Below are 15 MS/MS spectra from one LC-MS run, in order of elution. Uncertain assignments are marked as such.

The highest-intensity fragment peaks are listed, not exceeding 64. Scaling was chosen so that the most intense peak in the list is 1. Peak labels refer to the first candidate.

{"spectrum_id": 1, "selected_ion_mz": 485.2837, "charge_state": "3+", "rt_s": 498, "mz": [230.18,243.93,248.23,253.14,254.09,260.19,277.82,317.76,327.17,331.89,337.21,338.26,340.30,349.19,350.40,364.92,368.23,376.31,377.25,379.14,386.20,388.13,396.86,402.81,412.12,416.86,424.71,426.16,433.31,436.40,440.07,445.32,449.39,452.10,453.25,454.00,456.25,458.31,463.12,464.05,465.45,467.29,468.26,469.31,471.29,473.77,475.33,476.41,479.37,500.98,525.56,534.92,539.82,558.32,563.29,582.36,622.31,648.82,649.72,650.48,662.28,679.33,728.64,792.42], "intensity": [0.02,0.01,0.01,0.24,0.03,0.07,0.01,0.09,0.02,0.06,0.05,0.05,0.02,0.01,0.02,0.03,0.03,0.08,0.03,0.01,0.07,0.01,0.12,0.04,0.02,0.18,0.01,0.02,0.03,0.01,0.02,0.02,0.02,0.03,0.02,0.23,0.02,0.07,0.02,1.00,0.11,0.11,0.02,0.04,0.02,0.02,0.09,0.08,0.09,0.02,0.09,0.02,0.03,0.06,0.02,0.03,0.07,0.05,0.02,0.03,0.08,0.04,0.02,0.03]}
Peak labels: b2 = 454.00 | b5++ = 416.86 | y4++ = 396.86 | y5++ = 465.45 | y2 = 475.33 | precursor-H2O+++ = 479.37 | y1 = 376.31 | b4 = 662.28 | y3 = 622.31 | y2-NH3 = 458.31 | b4++ = 331.89 | y4 = 792.42 | b7++ = 539.82
Interpretation: [+229.1629]-SHAHK[+42.0106]M[+15.9949]VK[+229.1629]
Match probability: 99%
Modified residues: a TMT 6/10/11-plex tag on the N-terminus, acetylation on K5, oxidation on M6 and a TMT 6/10/11-plex tag on K8 | Mass error: +1.1 ppm | Matched intensity: 31% | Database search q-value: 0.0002

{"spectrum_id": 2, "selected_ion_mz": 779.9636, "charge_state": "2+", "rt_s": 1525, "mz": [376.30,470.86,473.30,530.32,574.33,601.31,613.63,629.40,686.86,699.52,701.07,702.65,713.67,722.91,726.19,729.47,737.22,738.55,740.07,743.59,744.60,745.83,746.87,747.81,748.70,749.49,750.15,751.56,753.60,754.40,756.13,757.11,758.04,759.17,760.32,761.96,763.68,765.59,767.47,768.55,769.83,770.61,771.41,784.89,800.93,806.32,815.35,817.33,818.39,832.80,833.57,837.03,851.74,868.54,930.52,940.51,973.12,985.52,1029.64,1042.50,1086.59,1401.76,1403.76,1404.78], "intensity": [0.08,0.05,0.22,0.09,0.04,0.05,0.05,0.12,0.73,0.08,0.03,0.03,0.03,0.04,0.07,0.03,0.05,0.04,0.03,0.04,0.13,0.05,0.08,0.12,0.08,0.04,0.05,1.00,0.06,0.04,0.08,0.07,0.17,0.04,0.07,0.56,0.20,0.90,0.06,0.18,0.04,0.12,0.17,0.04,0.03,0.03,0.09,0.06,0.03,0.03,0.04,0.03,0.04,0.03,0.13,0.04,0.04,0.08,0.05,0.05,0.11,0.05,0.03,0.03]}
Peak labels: y2 = 473.30 | y6 = 930.52 | y4 = 744.60 | b4 = 629.40 | b8 = 1086.59 | b3 = 530.32 | b6 = 815.35 | b7 = 985.52 | y1 = 376.30 | a4 = 601.31 | y7 = 1029.64 | y3 = 574.33
Interpretation: [+229.1629]-ATQVGEK[+42.0106]TPK[+229.1629]
Match probability: 99%
Modified residues: a TMT 6/10/11-plex tag on the N-terminus, acetylation on K7 and a TMT 6/10/11-plex tag on K10 | Mass error: -0.4 ppm | Matched intensity: 16% | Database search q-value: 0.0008

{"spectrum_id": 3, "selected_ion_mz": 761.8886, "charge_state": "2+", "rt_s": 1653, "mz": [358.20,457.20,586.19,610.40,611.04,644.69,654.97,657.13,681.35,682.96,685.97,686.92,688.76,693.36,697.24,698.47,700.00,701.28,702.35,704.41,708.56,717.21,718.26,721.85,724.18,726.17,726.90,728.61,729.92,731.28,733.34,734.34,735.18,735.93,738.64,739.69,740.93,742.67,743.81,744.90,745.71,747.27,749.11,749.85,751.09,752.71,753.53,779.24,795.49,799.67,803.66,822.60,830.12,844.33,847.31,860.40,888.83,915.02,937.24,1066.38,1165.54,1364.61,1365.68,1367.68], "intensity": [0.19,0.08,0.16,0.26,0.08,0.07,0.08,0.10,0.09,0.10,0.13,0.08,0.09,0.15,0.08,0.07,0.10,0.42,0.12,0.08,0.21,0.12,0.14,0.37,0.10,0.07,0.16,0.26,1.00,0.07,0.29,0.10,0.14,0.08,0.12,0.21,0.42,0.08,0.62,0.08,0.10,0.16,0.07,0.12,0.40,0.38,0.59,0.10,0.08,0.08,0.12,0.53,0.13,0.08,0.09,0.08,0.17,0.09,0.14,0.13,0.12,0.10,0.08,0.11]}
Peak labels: y6 = 822.60 | b4 = 701.28 | precursor-H2O++ = 752.71 | b1 = 358.20 | b3 = 586.19 | y5 = 693.36 | y7 = 937.24 | y8 = 1066.38 | y9 = 1165.54 | b4 13C = 702.35 | b2 = 457.20
Interpretation: [+229.1629]-QVEDEK[+42.0106]NSFR
Match probability: 99%
Modified residues: a TMT 6/10/11-plex tag on the N-terminus and acetylation on K6 | Mass error: +0.0 ppm | Matched intensity: 22% | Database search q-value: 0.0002

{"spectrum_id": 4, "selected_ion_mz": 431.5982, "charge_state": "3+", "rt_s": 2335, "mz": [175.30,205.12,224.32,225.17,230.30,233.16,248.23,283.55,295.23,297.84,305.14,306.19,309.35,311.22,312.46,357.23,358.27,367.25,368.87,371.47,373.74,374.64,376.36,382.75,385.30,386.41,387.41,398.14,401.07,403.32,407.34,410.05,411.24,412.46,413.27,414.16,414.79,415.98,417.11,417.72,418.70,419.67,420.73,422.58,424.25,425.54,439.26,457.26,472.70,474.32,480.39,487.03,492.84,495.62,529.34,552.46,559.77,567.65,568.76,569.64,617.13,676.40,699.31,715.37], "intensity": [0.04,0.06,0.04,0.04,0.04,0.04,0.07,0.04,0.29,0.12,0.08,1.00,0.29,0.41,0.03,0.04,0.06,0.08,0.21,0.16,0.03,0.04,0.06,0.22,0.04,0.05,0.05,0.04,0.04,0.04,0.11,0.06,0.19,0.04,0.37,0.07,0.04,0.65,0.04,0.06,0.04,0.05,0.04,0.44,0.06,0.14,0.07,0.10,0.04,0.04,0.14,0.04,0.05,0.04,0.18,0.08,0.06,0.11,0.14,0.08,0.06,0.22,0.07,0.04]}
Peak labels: b3++ = 309.35 | y5 = 676.40 | b4++ = 382.75 | y4 = 529.34 | precursor-H2O+++ = 425.54 | b2 = 480.39 | y6++ = 407.34 | b1 = 367.25 | b5++ = 439.26
Interpretation: [+229.1629]-HLHFIIQR
Match probability: 99%
Modified residues: a TMT 6/10/11-plex tag on the N-terminus | Mass error: +0.9 ppm | Matched intensity: 19% | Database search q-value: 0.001

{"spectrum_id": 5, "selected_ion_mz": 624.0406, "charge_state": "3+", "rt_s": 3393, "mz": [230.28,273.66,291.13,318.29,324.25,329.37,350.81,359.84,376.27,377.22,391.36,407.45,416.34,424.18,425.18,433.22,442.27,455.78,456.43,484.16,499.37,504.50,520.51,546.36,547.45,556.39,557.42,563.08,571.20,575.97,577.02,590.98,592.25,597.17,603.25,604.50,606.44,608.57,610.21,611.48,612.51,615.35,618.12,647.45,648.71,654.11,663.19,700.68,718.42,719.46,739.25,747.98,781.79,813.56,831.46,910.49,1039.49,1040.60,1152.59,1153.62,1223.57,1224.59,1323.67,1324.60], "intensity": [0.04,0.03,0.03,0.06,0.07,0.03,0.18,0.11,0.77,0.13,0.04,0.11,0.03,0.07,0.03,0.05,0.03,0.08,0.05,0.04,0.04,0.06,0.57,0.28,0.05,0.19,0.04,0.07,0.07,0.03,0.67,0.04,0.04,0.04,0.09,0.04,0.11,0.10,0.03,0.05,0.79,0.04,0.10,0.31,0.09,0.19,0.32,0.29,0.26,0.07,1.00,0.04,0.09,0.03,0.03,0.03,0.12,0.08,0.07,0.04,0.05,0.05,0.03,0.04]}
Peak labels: b9++ = 612.51 | y1 = 376.27 | b8++ = 577.02 | b7++ = 520.51 | b10++ = 663.19 | y3 = 647.45 | y2 = 546.36 | y4 = 718.42 | b3 = 556.39 | b10-H2O++ = 654.11 | y1 13C = 377.22 | b7 = 1039.49 | y4++ = 359.84 | precursor-H2O+++ = 618.12 | b9-H2O++ = 603.25 | b6++ = 455.78 | b7 13C = 1040.60 | y4 13C = 719.46 | y3++ = 324.25 | b8 = 1152.59 | y2 13C = 547.45 | b9 = 1223.57 | b3 13C = 557.42 | b11++ = 747.98 | b10 = 1324.60 | b8 13C = 1153.62 | y5-H2O = 813.56 | y5++ = 416.34 | b6 = 910.49 | y2++ = 273.66 | y5 = 831.46 | b1 = 329.37
Interpretation: [+229.1629]-VVQPQEEIATK[+42.0106]K[+229.1629]
Match probability: 99%
Modified residues: a TMT 6/10/11-plex tag on the N-terminus, acetylation on K11 and a TMT 6/10/11-plex tag on K12 | Mass error: +1.2 ppm | Matched intensity: 65% | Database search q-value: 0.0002

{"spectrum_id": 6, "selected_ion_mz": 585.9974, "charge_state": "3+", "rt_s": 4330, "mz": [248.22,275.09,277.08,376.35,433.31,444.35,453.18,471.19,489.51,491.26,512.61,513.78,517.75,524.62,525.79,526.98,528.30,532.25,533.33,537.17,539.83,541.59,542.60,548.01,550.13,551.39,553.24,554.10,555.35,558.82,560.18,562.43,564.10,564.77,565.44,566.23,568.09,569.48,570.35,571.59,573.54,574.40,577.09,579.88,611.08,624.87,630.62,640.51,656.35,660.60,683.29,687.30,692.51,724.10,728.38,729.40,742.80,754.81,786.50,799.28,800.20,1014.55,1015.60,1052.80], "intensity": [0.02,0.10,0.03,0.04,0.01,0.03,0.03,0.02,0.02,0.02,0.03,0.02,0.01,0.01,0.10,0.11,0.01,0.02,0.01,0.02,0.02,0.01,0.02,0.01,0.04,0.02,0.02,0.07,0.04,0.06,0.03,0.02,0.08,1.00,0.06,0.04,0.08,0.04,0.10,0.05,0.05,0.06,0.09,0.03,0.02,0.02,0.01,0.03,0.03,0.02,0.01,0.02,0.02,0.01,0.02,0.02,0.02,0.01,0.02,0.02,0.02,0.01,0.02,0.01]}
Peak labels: b7++ = 526.98 | y6-NH3 = 687.30
Interpretation: [+229.1629]-RVVYSAFLM[+15.9949]ATPR
Match probability: 90%
Modified residues: a TMT 6/10/11-plex tag on the N-terminus and oxidation on M9 | Mass error: -0.0 ppm | Matched intensity: 4% | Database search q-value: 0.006

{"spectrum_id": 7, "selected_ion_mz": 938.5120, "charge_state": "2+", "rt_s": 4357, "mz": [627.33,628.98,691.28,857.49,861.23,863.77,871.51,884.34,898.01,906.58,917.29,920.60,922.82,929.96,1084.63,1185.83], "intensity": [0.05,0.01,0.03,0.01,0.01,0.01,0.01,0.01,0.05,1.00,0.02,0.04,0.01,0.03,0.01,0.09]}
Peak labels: y10 = 1185.83 | b4 = 691.28
Interpretation: [+229.1629]-QM[+15.9949]ADTGK[+42.0106]LNTLLQR
Match probability: 60%

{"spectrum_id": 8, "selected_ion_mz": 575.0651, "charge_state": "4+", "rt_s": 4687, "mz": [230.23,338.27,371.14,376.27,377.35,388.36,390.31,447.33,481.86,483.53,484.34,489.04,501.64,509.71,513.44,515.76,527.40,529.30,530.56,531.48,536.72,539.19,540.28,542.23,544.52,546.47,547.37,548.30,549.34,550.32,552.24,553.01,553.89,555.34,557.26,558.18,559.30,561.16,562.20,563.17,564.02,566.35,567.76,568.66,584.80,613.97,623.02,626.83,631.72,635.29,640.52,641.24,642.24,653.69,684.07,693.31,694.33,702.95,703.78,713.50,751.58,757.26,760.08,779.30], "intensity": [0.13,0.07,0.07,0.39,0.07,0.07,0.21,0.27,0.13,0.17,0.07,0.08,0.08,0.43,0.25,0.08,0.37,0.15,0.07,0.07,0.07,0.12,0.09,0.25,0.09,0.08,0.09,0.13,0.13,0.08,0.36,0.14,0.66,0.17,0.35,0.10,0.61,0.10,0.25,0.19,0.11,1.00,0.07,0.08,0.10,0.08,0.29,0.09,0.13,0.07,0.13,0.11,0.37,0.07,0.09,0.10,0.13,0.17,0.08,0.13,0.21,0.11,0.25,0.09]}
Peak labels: y8++ = 566.35 | y7++ = 509.71 | y1 = 376.27 | b6++ = 527.40 | b3 = 642.24 | y9++ = 623.02 | b5++ = 447.33 | y2 = 513.44 | y11++ = 760.08 | b4++ = 390.31 | y10++ = 702.95 | b2 = 529.30 | b8++ = 640.52 | b10++ or b4 = 779.30 | y1 13C = 377.35 | a1 = 388.36
Interpretation: [+229.1629]-WILHNC[+57.0215]IIYNGGNHK[+229.1629]
Match probability: 99%
Modified residues: a TMT 6/10/11-plex tag on the N-terminus, carbamidomethylation on C6 and a TMT 6/10/11-plex tag on K15 | Mass error: +0.4 ppm | Matched intensity: 40% | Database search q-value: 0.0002

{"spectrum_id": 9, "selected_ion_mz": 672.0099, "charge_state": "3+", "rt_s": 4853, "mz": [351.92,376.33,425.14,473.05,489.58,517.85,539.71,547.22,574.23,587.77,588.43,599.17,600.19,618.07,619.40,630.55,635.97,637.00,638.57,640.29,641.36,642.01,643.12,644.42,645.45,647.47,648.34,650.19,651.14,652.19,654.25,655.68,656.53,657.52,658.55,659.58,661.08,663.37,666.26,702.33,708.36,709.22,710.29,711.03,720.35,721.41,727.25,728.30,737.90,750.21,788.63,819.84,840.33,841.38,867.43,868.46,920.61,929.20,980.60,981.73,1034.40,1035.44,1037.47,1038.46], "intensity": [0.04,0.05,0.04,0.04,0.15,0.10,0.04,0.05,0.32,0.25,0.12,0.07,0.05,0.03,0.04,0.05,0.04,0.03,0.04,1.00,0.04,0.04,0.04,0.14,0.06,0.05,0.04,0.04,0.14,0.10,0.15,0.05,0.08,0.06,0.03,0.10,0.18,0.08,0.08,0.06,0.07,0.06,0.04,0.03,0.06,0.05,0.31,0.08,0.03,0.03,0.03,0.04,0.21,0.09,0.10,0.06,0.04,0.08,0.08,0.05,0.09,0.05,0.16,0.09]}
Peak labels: y9++ = 574.23 | y5 = 727.25 | b8++ = 587.77 | y6 = 840.33 | b7 = 1037.47 | y7++ = 489.58 | b9++ = 644.42 | b5 = 867.43 | y8++ = 517.85 | b7 13C = 1038.46 | y6 13C = 841.38 | y8 = 1034.40 | y5 13C = 728.30 | b6 = 980.60 | y4 = 599.17 | b10++ = 708.36 | b4-H2O = 702.33 | b4 = 720.35 | b5 13C = 868.46 | b6 13C = 981.73 | y8 13C = 1035.44 | b3 = 619.40
Interpretation: [+229.1629]-QNFTFLGHIQTC[+57.0215]YR
Match probability: 99%
Modified residues: a TMT 6/10/11-plex tag on the N-terminus and carbamidomethylation on C12 | Mass error: -0.7 ppm | Matched intensity: 43% | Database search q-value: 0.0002

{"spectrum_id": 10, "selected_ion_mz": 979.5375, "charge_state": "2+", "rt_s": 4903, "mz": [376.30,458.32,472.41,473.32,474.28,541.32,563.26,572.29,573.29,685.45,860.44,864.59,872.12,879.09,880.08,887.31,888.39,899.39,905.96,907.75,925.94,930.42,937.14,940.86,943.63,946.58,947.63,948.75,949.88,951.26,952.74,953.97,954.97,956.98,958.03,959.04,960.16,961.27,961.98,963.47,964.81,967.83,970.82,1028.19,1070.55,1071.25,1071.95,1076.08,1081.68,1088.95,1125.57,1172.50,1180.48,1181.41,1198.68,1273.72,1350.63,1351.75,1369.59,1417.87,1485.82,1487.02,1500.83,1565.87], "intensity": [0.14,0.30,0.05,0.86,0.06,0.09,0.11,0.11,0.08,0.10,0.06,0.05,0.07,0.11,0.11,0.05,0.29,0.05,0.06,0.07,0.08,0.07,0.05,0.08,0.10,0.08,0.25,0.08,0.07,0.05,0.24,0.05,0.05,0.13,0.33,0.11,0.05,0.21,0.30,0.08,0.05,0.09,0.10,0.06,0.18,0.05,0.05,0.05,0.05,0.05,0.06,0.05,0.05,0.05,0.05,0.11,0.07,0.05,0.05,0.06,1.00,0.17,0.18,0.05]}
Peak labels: b12 = 1485.82 | y2 = 473.32 | b2 = 458.32 | b6 = 888.39 | y12 = 1500.83 | y8 = 1070.55 | y1 = 376.30 | b10 = 1273.72 | precursor-H2O++ = 970.82 | y4 = 685.45 | a6 = 860.44 | y2 13C = 474.28 | b13-NH3 = 1565.87
Interpretation: [+229.1629]-LDPFADGGK[+42.0106]TPDPK[+229.1629]
Match probability: 99%
Modified residues: a TMT 6/10/11-plex tag on the N-terminus, acetylation on K9 and a TMT 6/10/11-plex tag on K14 | Mass error: +2.1 ppm | Matched intensity: 43% | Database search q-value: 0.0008

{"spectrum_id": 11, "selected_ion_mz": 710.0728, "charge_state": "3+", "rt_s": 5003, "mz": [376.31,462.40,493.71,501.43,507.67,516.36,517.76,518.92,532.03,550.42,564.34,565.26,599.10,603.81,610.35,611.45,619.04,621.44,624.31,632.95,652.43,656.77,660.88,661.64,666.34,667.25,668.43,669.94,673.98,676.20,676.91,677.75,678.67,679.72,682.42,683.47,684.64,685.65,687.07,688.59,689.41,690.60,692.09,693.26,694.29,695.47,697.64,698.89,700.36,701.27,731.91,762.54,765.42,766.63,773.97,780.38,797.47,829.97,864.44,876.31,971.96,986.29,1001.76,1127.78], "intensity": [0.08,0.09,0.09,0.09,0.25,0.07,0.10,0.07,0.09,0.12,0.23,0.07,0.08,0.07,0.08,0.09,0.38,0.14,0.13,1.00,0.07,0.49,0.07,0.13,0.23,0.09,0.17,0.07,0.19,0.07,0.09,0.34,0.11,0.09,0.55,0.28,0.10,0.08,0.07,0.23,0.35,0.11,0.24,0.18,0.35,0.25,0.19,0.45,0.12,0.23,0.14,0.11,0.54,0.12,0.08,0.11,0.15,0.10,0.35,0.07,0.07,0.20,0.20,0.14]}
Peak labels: b8++ = 632.95 | b9++ = 682.42 | y6 = 765.42 | y7 = 864.44 | y5 = 666.34 | b7++ = 564.34 | b7 = 1127.78 | b10++ = 731.91 | y8++ or y12+++ = 501.43 | y5 13C = 667.25 | b3-NH3 = 610.35
Interpretation: [+229.1629]-RQLLNC[+57.0215]LHVVTLYNR
Match probability: 90%
Modified residues: a TMT 6/10/11-plex tag on the N-terminus and carbamidomethylation on C6 | Mass error: +1.3 ppm | Matched intensity: 29% | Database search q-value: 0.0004

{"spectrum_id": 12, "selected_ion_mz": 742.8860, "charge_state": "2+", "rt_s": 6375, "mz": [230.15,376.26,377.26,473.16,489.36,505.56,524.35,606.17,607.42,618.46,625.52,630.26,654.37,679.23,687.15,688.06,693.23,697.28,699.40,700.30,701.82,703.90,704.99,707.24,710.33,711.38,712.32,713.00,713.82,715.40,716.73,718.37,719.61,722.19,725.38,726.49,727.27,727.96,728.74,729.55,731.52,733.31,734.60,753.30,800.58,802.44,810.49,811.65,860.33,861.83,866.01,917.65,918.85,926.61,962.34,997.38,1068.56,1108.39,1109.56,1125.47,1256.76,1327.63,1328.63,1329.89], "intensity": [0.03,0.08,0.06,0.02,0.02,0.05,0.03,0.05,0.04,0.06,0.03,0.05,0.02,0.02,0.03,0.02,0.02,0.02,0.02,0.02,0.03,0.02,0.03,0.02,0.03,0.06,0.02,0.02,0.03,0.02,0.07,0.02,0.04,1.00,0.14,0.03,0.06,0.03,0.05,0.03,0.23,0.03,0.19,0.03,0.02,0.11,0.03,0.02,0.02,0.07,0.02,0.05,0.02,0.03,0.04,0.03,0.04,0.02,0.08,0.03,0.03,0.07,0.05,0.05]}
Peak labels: a4 = 725.38 | b3-H2O = 607.42 | b2 = 524.35 | b5 = 810.49 | b4 = 753.30 | b3 = 625.52 | y6-NH3 = 715.40 | y9 = 1108.39 | y4 = 489.36 | y7 = 860.33
Interpretation: [+229.1629]-FFTQGWAGWR
Match probability: 90%
Modified residues: a TMT 6/10/11-plex tag on the N-terminus | Mass error: +0.7 ppm | Matched intensity: 10% | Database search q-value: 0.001

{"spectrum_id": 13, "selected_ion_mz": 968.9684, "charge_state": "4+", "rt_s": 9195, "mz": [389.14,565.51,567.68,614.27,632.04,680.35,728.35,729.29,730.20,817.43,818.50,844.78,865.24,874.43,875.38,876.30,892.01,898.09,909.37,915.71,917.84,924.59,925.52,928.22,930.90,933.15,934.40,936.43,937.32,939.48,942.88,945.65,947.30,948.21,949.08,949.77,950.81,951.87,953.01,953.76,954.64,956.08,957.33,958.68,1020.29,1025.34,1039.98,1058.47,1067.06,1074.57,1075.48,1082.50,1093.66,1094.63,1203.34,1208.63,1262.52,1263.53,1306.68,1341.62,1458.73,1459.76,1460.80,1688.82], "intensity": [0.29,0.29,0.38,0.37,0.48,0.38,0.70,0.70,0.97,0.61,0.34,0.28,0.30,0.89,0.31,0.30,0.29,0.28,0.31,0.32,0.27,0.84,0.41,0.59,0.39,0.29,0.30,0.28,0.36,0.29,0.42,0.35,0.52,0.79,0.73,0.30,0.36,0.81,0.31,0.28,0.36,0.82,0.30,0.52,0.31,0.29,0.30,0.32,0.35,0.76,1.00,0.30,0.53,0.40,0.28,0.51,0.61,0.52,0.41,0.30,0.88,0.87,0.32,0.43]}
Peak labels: b6 = 874.43 | b11 = 1458.73 | b11 13C = 1459.76 | y8 = 1074.57 | b9 = 1262.52 | b5 = 817.43 | b17++ = 1093.66 | b9 13C = 1263.53 | b5 13C = 818.50 | b6 13C = 875.38 | b10-H2O = 1341.62
Interpretation: [+229.1629]-FGYGYGPYQPVPEQPLYPQPYQPQYQQYTF
Match probability: 60%

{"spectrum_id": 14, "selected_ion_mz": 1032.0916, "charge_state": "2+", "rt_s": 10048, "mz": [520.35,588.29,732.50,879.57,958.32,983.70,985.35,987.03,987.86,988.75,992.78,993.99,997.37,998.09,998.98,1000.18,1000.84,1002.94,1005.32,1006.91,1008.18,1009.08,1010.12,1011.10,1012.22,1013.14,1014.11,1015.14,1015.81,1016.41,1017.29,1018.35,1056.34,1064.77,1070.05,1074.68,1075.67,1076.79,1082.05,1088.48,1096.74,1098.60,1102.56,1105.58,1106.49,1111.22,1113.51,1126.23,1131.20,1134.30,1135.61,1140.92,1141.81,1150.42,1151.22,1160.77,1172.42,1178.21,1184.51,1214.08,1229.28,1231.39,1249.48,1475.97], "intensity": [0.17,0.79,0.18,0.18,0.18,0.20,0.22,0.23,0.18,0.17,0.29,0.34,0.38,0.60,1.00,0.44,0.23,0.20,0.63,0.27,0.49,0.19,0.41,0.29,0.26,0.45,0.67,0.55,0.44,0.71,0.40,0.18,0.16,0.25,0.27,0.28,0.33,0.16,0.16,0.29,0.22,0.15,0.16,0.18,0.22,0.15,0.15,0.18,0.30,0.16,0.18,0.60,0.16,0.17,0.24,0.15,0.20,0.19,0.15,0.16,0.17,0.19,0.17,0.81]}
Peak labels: y12 = 1475.97 | b3 = 588.29 | y7 = 992.78 | y5 = 732.50 | y6 = 879.57 | y8 = 1105.58 | y3 = 520.35 | b9 = 1184.51
Interpretation: [+229.1629]-ENDPSSVLLFLVGSK[+229.1629]
Match probability: 90%
Modified residues: a TMT 6/10/11-plex tag on the N-terminus and a TMT 6/10/11-plex tag on K15 | Mass error: -1.4 ppm | Matched intensity: 14% | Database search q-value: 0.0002

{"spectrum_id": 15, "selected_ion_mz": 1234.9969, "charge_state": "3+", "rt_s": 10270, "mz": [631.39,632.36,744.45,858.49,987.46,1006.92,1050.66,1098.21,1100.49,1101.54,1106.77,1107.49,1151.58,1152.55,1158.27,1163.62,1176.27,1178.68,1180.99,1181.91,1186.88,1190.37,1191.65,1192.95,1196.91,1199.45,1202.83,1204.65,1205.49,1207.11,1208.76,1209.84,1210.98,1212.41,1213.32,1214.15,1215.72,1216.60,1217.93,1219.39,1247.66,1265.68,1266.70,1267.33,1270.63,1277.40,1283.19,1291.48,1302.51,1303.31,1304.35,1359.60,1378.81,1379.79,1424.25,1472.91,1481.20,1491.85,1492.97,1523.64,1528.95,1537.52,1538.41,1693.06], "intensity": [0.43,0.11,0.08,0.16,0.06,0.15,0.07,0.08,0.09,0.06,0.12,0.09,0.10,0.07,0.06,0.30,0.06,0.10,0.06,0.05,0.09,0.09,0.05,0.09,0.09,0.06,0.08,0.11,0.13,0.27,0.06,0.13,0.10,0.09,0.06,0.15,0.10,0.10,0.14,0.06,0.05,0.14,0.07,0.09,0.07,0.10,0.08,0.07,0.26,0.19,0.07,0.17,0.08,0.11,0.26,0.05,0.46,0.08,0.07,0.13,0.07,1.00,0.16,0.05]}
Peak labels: y4 = 631.39 | b19++ = 1163.62 | b21++ = 1302.51 | y6 = 858.49 | b16++ = 1006.92 | b9 = 1265.68 | y18++ or b18++ = 1106.77 | y4 13C = 632.36 | b8 = 1151.58 | y9 = 1215.72 | y8 = 1100.49 | y11 or b11 = 1491.85 | y5 = 744.45 | y10 = 1378.81 | b9 13C = 1266.70 | b8 13C = 1152.55 | y7 = 987.46 | y8 13C = 1101.54 | b9-H2O = 1247.66
Interpretation: [+229.1629]-RVYGSFLVNPESGYNVSLLYDLENLPASK[+229.1629]
Match probability: 90%
Modified residues: a TMT 6/10/11-plex tag on the N-terminus and a TMT 6/10/11-plex tag on K29 | Mass error: -0.6 ppm | Matched intensity: 30% | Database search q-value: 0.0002

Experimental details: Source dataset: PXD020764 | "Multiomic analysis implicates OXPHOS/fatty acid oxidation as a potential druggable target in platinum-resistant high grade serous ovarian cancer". The sample material stems from Homo sapiens. Paired high grade serous ovarian cancer cell lines taken from three patients before and after acquiring platinum resistance were treated with carboplatin (8 and 24 hours) or vehicle, in biological triplicate, and profiled by multiomics to find pathways linked to resistance. These runs are the acetylome of the cell lines, multiplexed as six TMT-10plex groups, each with a pooled bridge channel. Sample conditions: material: cells; health: high grade serous ovarian cancer; extract: acetyl-lysine peptide enrichment (acetylome); multiplexed conditions: cell line pairs (platinum-sensitive and resistant), carboplatin 8 h, 24 h or vehicle, plus bridge channel. Proteins were cut into peptides with trypsin. Note that the data were acquired on Orbitrap Fusion with CID fragmentation. Fragments were measured at unit resolution, so match them within 0.5 m/z.